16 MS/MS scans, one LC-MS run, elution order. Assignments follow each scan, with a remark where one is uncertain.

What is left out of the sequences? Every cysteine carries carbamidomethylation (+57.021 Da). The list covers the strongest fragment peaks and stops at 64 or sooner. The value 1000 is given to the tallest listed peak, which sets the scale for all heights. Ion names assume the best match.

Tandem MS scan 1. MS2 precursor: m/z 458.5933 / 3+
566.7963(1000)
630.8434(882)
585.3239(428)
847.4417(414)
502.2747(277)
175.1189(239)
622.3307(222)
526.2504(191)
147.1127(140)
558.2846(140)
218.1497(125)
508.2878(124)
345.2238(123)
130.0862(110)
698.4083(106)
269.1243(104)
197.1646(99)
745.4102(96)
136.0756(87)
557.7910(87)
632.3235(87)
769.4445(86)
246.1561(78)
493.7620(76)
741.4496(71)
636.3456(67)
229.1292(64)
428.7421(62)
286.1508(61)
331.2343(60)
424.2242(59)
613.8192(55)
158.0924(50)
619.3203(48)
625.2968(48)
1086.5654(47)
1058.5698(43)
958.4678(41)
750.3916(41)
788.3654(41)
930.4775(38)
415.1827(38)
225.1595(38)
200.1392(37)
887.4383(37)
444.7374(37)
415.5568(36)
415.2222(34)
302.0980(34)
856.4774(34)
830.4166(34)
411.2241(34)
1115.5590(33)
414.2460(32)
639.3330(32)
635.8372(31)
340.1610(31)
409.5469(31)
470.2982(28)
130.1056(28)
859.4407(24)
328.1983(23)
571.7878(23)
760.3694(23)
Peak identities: 175.1189 y1 | 246.1561 y2 | 345.2238 y3 | 508.2878 y4 | 636.3456 y5 | 750.3916 y6 | 847.4417 y7 | 424.2242 y7 2+ | 502.2747 y8 2+ | 566.7963 y9 2+ | 630.8434 y10 2+ | 158.0924 y1-NH3 | 229.1292 y2-NH3 | 328.1983 y3-NH3 | 619.3203 y5-NH3 | 830.4166 y7-NH3 | 493.7620 y8-NH3 2+ | 1115.5590 y9-NH3 | 557.7910 y9-H2O 2+ | 558.2846 y9-NH3 2+ | 622.3307 y10-NH3 2+ | 225.1595 b2-NH3 | 286.1508 internal ER | 340.1610 internal PNQ | 414.2460 internal KER | 136.0756 imm. Y
Ranked matches:
1) LKERPNQYVAR (0.99)
PTMs: none | Precursor error: +0.4 ppm | Organism: Cajanus cajan | Residues whose order the peaks leave open: none

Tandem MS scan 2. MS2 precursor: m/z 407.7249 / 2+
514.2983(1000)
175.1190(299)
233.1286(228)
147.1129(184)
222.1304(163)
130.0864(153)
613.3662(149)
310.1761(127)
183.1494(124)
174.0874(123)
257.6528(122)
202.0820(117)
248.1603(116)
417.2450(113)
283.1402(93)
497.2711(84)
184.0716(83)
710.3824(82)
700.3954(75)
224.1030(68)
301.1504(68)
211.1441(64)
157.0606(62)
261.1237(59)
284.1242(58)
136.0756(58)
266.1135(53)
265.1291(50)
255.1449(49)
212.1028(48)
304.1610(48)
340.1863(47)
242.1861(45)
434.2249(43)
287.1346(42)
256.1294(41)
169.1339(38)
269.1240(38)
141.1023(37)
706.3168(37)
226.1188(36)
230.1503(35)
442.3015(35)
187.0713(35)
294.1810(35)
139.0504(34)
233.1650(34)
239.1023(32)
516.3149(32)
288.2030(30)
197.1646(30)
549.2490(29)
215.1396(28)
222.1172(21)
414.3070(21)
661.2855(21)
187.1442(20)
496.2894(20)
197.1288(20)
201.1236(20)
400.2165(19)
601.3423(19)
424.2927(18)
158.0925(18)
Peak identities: 175.1190 y1 | 304.1610 y2 | 417.2450 y3 | 514.2983 y4 | 257.6528 y4 2+ | 613.3662 y5 | 700.3954 y6 | 202.0820 b2 | 301.1504 b3 | 158.0925 y1-NH3 | 287.1346 y2-NH3 | 400.2165 y3-NH3 | 496.2894 y4-H2O | 497.2711 y4-NH3 | 184.0716 b2-H2O | 283.1402 b3-H2O | 284.1242 b3-NH3 | 174.0874 a2 | 169.1339 internal VP-CO | 183.1494 internal PL-CO | 197.1288 internal VP | 211.1441 internal PL | 340.1863 internal PLE
Ranked matches:
1) NSVPLER (0.99)
PTMs: none | Precursor error: +1.0 ppm | Organism: Cajanus cajan | Residues whose order the peaks leave open: none

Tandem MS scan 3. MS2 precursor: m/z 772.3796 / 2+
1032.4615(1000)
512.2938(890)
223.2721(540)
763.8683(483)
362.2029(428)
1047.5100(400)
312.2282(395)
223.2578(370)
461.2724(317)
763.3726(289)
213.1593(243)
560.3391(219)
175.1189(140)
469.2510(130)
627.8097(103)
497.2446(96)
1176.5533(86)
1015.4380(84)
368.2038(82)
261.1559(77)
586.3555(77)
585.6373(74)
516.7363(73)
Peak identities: 175.1189 y1 | 512.2938 y4 | 1047.5100 y8 | 1176.5533 y9 | 368.2038 b4 | 497.2446 b5 | 1032.4615 b9 | 516.7363 b9 2+ | 1015.4380 b9-NH3 | 469.2510 a5 | 763.3726 parent-H2O 2+ | 763.8683 parent-NH3 2+
Ranked matches:
1) GGPREPWHDIHSR (0.90)
PTMs: none | Precursor error: +0.4 ppm | Residues whose order the peaks leave open: G1-R4, P6-D9, I10-S12

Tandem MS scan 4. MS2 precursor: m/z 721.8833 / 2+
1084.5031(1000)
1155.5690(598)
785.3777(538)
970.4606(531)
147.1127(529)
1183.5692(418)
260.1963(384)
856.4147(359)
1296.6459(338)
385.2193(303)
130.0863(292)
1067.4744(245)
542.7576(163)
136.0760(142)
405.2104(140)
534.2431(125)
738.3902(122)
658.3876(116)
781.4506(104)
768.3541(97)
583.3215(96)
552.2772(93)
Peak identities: 147.1127 y1 | 260.1963 y2 | 658.3876 y6 | 385.2193 b3 | 583.3215 b5 | 785.3777 b7 | 856.4147 b8 | 970.4606 b9 | 1084.5031 b10 | 542.7576 b10 2+ | 1183.5692 b11 | 1296.6459 b12 | 130.0863 y1-NH3 | 768.3541 b7-NH3 | 1067.4744 b10-NH3 | 534.2431 b10-NH3 2+ | 1155.5690 a11
Ranked matches:
1) RVEPTSDANNVLK (0.99)
PTMs: none | Precursor error: -0.3 ppm | Organism: Cajanus cajan | Residues whose order the peaks leave open: R1-E3, P4-T5, S6-D7

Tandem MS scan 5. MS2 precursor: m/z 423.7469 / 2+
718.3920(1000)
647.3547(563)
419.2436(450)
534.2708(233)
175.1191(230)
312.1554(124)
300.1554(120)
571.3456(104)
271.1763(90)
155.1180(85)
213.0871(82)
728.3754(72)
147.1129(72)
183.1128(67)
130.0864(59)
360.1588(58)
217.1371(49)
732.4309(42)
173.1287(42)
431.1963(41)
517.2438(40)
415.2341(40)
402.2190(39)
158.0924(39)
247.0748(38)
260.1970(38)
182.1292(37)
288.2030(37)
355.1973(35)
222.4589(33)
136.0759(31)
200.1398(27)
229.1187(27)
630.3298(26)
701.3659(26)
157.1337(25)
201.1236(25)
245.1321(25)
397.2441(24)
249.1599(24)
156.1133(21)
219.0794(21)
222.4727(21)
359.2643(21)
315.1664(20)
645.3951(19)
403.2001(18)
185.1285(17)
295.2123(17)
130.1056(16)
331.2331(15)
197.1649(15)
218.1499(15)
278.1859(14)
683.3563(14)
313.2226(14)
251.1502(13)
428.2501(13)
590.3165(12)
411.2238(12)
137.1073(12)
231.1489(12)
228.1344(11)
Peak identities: 175.1191 y1 | 288.2030 y2 | 419.2436 y3 | 534.2708 y4 | 647.3547 y5 | 718.3920 y6 | 200.1398 b2 | 313.2226 b3 | 428.2501 b4 | 158.0924 y1-NH3 | 271.1763 y2-NH3 | 402.2190 y3-NH3 | 517.2438 y4-NH3 | 630.3298 y5-NH3 | 701.3659 y6-NH3 | 182.1292 b2-H2O | 183.1128 b2-NH3 | 295.2123 b3-H2O | 411.2238 b4-NH3 | 415.2341 parent-NH3 2+ | 157.1337 internal AL-CO | 185.1285 internal AL | 201.1236 internal LD-CO | 217.1371 internal MI-CO | 219.0794 internal DM-CO | 229.1187 internal LD | 245.1321 internal MI | 247.0748 internal DM | 300.1554 internal ALD | 360.1588 internal LDM | 431.1963 internal ALDM
Ranked matches:
1) KALDMIR (0.99)
PTMs: none | Precursor error: -0.1 ppm | Organism: Cajanus cajan | Residues whose order the peaks leave open: none

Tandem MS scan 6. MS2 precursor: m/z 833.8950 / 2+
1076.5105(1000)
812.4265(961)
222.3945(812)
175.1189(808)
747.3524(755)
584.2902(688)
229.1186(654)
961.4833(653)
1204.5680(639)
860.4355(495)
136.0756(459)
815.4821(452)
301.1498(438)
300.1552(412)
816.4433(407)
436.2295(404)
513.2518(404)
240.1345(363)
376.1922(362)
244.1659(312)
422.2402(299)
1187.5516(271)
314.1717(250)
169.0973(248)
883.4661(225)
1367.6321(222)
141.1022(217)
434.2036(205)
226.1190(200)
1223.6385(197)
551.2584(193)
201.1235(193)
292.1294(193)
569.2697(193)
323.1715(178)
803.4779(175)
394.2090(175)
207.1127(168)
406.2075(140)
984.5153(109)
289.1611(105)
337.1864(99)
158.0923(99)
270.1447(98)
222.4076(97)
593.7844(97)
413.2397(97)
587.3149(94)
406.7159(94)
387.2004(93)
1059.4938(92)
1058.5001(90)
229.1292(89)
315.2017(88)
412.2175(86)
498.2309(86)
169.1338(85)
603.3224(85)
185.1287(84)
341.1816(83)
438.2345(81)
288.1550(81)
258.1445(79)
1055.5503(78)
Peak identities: 175.1189 y1 | 289.1611 y2 | 376.1922 y3 | 513.2518 y4 | 584.2902 y5 | 747.3524 y6 | 860.4355 y7 | 961.4833 y8 | 1076.5105 y9 | 1204.5680 y10 | 1367.6321 y11 | 229.1186 b2 | 300.1552 b3 | 158.0923 y1-NH3 | 1058.5001 y9-H2O | 1059.4938 y9-NH3 | 1187.5516 y10-NH3 | 593.7844 y10-H2O 2+ | 201.1235 a2 | 292.1294 internal YQ | 136.0756 imm. Y
Ranked matches:
1) IDAYQDTLYAHSNR (0.99)
PTMs: none | Precursor error: +0.4 ppm | Organism: Cajanus cajan | Residues whose order the peaks leave open: I1-D2

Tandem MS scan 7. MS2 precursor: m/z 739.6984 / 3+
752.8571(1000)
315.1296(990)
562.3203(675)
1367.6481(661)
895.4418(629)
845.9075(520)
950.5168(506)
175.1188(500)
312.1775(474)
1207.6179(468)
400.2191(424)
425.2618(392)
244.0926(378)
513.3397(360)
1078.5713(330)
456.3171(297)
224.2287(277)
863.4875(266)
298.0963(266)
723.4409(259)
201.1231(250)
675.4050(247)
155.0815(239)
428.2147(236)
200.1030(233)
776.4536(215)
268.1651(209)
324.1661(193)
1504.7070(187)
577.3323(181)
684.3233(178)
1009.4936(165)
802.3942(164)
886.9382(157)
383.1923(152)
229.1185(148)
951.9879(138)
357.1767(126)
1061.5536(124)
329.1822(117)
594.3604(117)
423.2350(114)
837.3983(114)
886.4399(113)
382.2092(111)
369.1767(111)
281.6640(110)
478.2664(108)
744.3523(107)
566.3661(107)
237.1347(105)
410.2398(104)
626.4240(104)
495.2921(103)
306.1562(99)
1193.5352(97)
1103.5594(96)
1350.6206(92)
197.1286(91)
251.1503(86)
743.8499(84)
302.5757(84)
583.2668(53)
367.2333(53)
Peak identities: 175.1188 y1 | 312.1775 y2 | 425.2618 y3 | 562.3203 y4 | 281.6640 y4 2+ | 675.4050 y5 | 776.4536 y6 | 863.4875 y7 | 950.5168 y8 | 1078.5713 y9 | 1207.6179 y10 | 1367.6481 y11 | 684.3233 y11 2+ | 1504.7070 y12 | 752.8571 y12 2+ | 802.3942 y13 2+ | 845.9075 y14 2+ | 895.4418 y15 2+ | 951.9879 y16 2+ | 1009.4936 y17 2+ | 200.1030 b3 | 315.1296 b4 | 428.2147 b5 | 1061.5536 y9-NH3 | 1350.6206 y11-NH3 | 743.8499 y12-H2O 2+ | 837.3983 y14-NH3 2+ | 886.4399 y15-H2O 2+ | 400.2191 a5 | 201.1231 internal DI-CO | 229.1185 internal DI | 237.1347 internal VH | 244.0926 internal GAD | 251.1503 internal IH | 298.0963 internal HC | 306.1562 internal SVH-H2O | 324.1661 internal SVH | 357.1767 internal GADI | 423.2350 internal VSVH | 744.3523 y12-H2O 2+ isotope | 886.9382 y15-H2O 2+ isotope
Ranked matches:
1) AGADIVSVHCEQSSTIHLHR (0.99)
PTMs: only the fixed ones | Precursor error: -1.0 ppm | Organism: Cajanus cajan | Residues whose order the peaks leave open: A1-A3

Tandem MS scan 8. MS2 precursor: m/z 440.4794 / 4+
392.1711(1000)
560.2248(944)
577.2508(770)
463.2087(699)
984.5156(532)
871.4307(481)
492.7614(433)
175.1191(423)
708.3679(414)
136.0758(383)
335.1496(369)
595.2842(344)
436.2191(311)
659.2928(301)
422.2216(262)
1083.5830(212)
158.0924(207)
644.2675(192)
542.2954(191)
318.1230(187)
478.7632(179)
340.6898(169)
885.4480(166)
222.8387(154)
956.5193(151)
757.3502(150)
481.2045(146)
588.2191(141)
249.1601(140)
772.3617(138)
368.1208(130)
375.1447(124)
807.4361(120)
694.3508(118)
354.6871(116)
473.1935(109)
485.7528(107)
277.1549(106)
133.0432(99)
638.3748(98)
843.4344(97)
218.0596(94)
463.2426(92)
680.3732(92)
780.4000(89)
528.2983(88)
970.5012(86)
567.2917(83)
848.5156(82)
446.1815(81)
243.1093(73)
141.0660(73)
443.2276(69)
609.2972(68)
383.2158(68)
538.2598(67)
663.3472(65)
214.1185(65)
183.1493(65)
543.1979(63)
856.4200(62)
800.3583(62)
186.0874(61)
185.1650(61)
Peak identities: 175.1191 y1 | 335.1496 y2 | 392.1711 y3 | 463.2087 y4 | 577.2508 y5 | 595.2842 b5 | 708.3679 b6 | 354.6871 b6 2+ | 871.4307 b7 | 436.2191 b7 2+ | 984.5156 b8 | 492.7614 b8 2+ | 1083.5830 b9 | 542.2954 b9 2+ | 158.0924 y1-NH3 | 318.1230 y2-NH3 | 375.1447 y3-NH3 | 446.1815 y4-NH3 | 560.2248 y5-NH3 | 659.2928 y6-NH3 | 567.2917 a5 | 680.3732 a6 | 843.4344 a7 | 956.5193 a8 | 186.0874 internal NA | 214.1185 internal VN | 218.0596 internal GC | 243.1093 internal NAG | 249.1601 internal IY-CO | 277.1549 internal IY | 368.1208 internal DDH | 481.2045 internal DDHI | 133.0432 imm. C(cam) | 136.0758 imm. Y
Ranked matches:
1) VKDDHIYLVVNAGCR (0.99)
PTMs: only the fixed ones | Precursor error: +0.1 ppm | Residues whose order the peaks leave open: V1-H5

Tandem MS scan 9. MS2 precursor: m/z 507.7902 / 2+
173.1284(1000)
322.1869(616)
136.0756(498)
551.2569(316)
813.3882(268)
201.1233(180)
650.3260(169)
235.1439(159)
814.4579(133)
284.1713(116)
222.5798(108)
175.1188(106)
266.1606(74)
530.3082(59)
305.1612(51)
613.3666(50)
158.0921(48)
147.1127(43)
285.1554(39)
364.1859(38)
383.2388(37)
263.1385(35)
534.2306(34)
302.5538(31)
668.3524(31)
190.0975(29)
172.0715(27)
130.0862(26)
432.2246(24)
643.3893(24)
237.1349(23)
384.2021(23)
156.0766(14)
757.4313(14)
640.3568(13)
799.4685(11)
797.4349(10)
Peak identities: 147.1127 y1 | 284.1713 y2 | 383.2388 y3 | 530.3082 y4 | 643.3893 y5 | 757.4313 y6 | 814.4579 y7 | 201.1233 b2 | 130.0862 y1-NH3 | 266.1606 y2-H2O | 797.4349 y7-NH3 | 173.1284 a2 | 285.1554 internal LGN | 384.2021 internal FVH | 432.2246 internal GNIF
Ranked matches:
1) SLGNIFVHK (0.99)
PTMs: none | Precursor error: +0.0 ppm | Organism: Cajanus cajan | Residues whose order the peaks leave open: S1-L2
Looks chimeric with: SIYVGGDFR (2+), giving 175.1188 y1 | 322.1869 y2 | 364.1859 b3 | 551.2569 y5 | 650.3260 y6 | 813.3882 y7

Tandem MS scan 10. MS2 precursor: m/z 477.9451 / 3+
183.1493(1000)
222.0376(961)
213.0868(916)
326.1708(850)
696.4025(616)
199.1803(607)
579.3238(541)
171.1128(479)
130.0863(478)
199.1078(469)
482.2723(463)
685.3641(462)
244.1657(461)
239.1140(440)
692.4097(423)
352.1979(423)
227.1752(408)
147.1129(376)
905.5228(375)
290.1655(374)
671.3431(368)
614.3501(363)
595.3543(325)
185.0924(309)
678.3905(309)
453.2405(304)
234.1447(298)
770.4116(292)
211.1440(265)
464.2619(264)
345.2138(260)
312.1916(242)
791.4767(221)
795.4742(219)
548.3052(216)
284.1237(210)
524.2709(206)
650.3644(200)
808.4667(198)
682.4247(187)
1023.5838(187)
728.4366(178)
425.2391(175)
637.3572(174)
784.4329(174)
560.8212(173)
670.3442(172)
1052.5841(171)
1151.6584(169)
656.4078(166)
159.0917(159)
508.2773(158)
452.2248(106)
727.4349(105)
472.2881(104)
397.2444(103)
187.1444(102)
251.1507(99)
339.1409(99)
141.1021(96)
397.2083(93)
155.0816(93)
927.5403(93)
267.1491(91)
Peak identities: 147.1129 y1 | 244.1657 y2 | 345.2138 y3 | 482.2723 y4 | 595.3543 y5 | 696.4025 y6 | 795.4742 y7 | 1023.5838 y9 | 560.8212 y10 2+ | 199.1078 b2 | 312.1916 b3 | 524.2709 b5 | 637.3572 b6 | 130.0863 y1-NH3 | 464.2619 y4-H2O | 678.3905 y6-H2O | 171.1128 a2 | 326.1708 internal LPD | 352.1979 internal TIH | 425.2391 internal PDLV
Ranked matches:
1) TPLPDLVTIHTPK (0.50)
2) TPLPDIVTIHTPK (0.50)

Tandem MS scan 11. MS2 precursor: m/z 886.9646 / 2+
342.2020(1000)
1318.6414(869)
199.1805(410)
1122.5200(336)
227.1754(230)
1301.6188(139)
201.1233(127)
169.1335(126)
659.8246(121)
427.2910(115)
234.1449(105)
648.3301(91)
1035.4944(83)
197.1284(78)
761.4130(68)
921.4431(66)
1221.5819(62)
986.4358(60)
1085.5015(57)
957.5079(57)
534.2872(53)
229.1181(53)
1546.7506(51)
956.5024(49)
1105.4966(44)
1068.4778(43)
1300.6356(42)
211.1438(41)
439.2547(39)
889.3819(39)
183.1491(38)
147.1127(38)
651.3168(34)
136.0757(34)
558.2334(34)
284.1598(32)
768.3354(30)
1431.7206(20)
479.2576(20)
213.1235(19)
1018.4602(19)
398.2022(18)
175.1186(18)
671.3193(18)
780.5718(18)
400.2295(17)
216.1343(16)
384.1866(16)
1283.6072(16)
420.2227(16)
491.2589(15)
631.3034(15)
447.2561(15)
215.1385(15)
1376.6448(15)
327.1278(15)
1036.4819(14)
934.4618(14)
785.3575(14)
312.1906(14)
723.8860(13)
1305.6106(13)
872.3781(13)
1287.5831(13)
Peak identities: 147.1127 y1 | 234.1449 y2 | 447.2561 y4 | 534.2872 y5 | 648.3301 y6 | 761.4130 y7 | 921.4431 y8 | 1035.4944 y9 | 1122.5200 y10 | 1221.5819 y11 | 1318.6414 y12 | 659.8246 y12 2+ | 1431.7206 y13 | 1546.7506 y14 | 227.1754 b2 | 342.2020 b3 | 216.1343 y2-H2O | 631.3034 y6-NH3 | 1018.4602 y9-NH3 | 1105.4966 y10-NH3 | 1300.6356 y12-H2O | 1301.6188 y12-NH3 | 651.3168 y12-NH3 2+ | 199.1805 a2 | 169.1335 internal PV-CO | 183.1491 internal IP-CO | 197.1284 internal PV | 201.1233 internal ID-CO | 211.1438 internal IP | 229.1181 internal ID | 284.1598 internal PVS | 398.2022 internal PVSN | 439.2547 internal IDIP | 558.2334 internal PVSNC | 671.3193 internal PVSNCL
Ranked matches:
1) LIDIPVSNCLNSNVSK (0.99)
PTMs: only the fixed ones | Precursor error: +0.5 ppm | Organism: Cajanus cajan | Residues whose order the peaks leave open: N13-V14
Looks chimeric with: VGAGLAENQNLSEAWSK (2+), giving 420.2227 y3 | 491.2589 y4 | 934.4618 y8 | 1305.6106 y11 | 1376.6448 y12

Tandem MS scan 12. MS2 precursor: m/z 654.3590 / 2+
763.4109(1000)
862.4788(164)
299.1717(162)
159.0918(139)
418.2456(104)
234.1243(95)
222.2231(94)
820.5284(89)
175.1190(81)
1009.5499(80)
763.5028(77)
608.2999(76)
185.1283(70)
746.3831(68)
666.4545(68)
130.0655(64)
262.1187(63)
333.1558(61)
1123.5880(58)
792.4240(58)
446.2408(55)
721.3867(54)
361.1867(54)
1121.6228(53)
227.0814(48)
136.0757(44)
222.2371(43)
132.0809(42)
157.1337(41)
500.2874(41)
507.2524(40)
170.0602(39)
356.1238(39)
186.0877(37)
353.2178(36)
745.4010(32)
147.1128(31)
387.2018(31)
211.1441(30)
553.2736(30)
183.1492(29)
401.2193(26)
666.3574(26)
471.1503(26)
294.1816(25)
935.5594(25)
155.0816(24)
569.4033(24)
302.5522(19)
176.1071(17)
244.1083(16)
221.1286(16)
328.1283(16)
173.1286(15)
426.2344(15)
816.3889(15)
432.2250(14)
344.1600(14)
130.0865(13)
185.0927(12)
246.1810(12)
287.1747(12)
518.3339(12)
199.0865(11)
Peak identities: 175.1190 y1 | 553.2736 y4 | 666.3574 y5 | 763.4109 y6 | 862.4788 y7 | 1009.5499 y8 | 1123.5880 y9 | 185.1283 b2 | 299.1717 b3 | 446.2408 b4 | 745.4010 y6-H2O | 746.3831 y6-NH3 | 157.1337 a2 | 418.2456 a4 | 183.1492 internal PL-CO | 186.0877 internal AN | 211.1441 internal PL | 234.1243 internal NF-CO | 262.1187 internal NF | 333.1558 internal ANF | 361.1867 internal NFV | 426.2344 internal PLTN | 432.2250 internal ANFV | 136.0757 imm. Y
Ranked matches:
1) LANFVPLTNYR (0.99)
PTMs: none | Precursor error: +0.1 ppm | Organism: Cajanus cajan | Residues whose order the peaks leave open: L1-A2, T8-Y10

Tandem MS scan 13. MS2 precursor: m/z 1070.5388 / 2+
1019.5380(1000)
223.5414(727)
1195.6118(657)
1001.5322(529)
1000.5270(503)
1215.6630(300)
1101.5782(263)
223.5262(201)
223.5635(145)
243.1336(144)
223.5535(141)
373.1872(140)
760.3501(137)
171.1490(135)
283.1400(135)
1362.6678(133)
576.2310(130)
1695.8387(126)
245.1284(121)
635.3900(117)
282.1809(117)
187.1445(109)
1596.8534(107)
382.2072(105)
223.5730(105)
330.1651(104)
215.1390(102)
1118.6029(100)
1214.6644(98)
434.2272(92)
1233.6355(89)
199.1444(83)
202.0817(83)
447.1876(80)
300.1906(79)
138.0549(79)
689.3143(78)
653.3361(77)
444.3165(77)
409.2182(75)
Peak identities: 444.3165 y4 | 1019.5380 y9 | 1118.6029 y10 | 1233.6355 y11 | 1362.6678 y12 | 199.1444 b2 | 300.1906 b3 | 1001.5322 y9-H2O | 1101.5782 y10-NH3 | 282.1809 b3-H2O | 171.1490 a2 | 330.1651 internal TID | 447.1876 internal PAYD | 576.2310 internal PAYDE | 689.3143 internal PAYDEI
Ranked matches:
1) VVTIDSYEDVPAYDEIALK (0.90)
PTMs: none | Precursor error: +0.3 ppm | Organism: Cajanus cajan | Residues whose order the peaks leave open: I4-Y7, P11-E15, I16-K19

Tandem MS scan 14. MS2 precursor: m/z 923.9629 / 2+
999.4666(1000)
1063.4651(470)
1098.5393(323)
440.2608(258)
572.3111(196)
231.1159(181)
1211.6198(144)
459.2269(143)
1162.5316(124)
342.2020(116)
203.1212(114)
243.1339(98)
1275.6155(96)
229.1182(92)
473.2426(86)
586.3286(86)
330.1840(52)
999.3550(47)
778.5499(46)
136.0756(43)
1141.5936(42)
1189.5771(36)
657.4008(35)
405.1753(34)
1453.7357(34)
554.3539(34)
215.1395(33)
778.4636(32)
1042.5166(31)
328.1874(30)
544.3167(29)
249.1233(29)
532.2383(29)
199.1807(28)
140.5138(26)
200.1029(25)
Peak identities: 1063.4651 y9 | 532.2383 y9 2+ | 1162.5316 y10 | 1275.6155 y11 | 231.1159 b2 | 330.1840 b3 | 459.2269 b4 | 572.3111 b5 | 999.4666 y9-CH4SO | 1098.5393 y10-CH4SO | 1211.6198 y11-CH4SO | 1453.7357 y13-CH4SO | 203.1212 a2 | 544.3167 a5 | 328.1874 internal VVE | 342.2020 internal VEL
Ranked matches:
1) MVVELIVPVACEQGM[Oxidation]R (0.90)
PTMs: oxidation on M15 | Precursor error: -2.1 ppm | Organism: Cajanus cajan | Residues whose order the peaks leave open: M1-V2, P8-R16

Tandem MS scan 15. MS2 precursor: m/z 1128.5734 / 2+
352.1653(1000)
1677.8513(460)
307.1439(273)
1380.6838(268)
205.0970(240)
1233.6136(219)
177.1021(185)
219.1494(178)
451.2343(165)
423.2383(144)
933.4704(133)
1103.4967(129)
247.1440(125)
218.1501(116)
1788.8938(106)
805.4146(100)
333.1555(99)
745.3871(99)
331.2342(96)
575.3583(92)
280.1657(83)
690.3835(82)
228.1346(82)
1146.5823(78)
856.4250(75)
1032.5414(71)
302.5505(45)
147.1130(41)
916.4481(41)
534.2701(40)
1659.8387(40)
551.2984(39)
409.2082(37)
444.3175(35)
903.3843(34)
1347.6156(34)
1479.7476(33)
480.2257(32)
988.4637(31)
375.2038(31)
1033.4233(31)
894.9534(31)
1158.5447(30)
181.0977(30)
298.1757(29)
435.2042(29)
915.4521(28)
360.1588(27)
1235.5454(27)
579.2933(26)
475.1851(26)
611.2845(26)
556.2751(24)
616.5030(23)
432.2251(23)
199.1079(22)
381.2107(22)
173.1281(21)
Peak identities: 147.1130 y1 | 218.1501 y2 | 331.2342 y3 | 444.3175 y4 | 575.3583 y5 | 690.3835 y6 | 805.4146 y7 | 933.4704 y8 | 1032.5414 y9 | 1146.5823 y10 | 1233.6136 y11 | 1380.6838 y12 | 1479.7476 y13 | 1677.8513 y15 | 205.0970 b2 | 352.1653 b3 | 451.2343 b4 | 579.2933 b5 | 915.4521 y8-H2O | 916.4481 y8-NH3 | 1659.8387 y15-H2O | 1788.8938 y16-NH3 | 894.9534 y16-NH3 2+ | 177.1021 a2 | 423.2383 a4 | 551.2984 a5 | 181.0977 internal PT-H2O | 199.1079 internal PT | 219.1494 internal FV-CO | 228.1346 internal VQ | 247.1440 internal FV | 280.1657 internal PTV-H2O | 298.1757 internal PTV | 360.1588 internal DML | 375.2038 internal FVQ | 475.1851 internal DDML
Ranked matches:
1) GFFVQPTVFSNVQDDMLIAK (0.99)
PTMs: none | Precursor error: +1.2 ppm | Organism: Cajanus cajan | Residues whose order the peaks leave open: G1-F2, P6-T7

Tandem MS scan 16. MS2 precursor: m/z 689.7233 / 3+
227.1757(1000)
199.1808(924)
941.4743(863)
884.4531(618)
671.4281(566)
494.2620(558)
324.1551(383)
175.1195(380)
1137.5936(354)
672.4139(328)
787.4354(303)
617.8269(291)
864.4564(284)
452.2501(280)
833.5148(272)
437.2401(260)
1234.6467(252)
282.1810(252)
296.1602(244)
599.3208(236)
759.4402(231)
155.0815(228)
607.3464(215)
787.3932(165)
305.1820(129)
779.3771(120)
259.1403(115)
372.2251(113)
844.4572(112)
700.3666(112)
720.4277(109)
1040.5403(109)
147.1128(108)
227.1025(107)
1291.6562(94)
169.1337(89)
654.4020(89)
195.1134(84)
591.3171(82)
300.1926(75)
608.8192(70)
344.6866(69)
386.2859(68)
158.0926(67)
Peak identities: 147.1128 y1 | 305.1820 y3 | 452.2501 y4 | 599.3208 y5 | 700.3666 y6 | 787.3932 y7 | 884.4531 y8 | 941.4743 y9 | 1040.5403 y10 | 1137.5936 y11 | 1234.6467 y12 | 617.8269 y12 2+ | 864.4564 y17 2+ | 227.1757 b2 | 833.5148 b8 | 608.8192 y12-H2O 2+ | 199.1808 a2 | 155.0815 internal GP | 195.1134 internal PP | 227.1025 internal PE | 324.1551 internal PPE | 437.2401 internal IPPE | 494.2620 internal PPELG | 591.3171 internal PPELGP
Ranked matches:
1) IIIPPELGPPVGPSTFFSAK (0.99)
PTMs: none | Precursor error: +1.4 ppm | Organism: Cajanus cajan | Residues whose order the peaks leave open: P4-G8, S18-A19

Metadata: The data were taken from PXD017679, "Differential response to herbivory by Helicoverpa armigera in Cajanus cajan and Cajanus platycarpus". organism=Cajanus cajan. Leaf proteomes of pod borer susceptible Cajanus cajan and resistant wild relative Cajanus platycarpus are compared after Helicoverpa armigera herbivory. The design likely includes control and herbivore-fed leaves at time points such as 96 h. Experimental condition: material: leaf. Protease for the digest: trypsin. For these measurements the instrument was Q Exactive HF.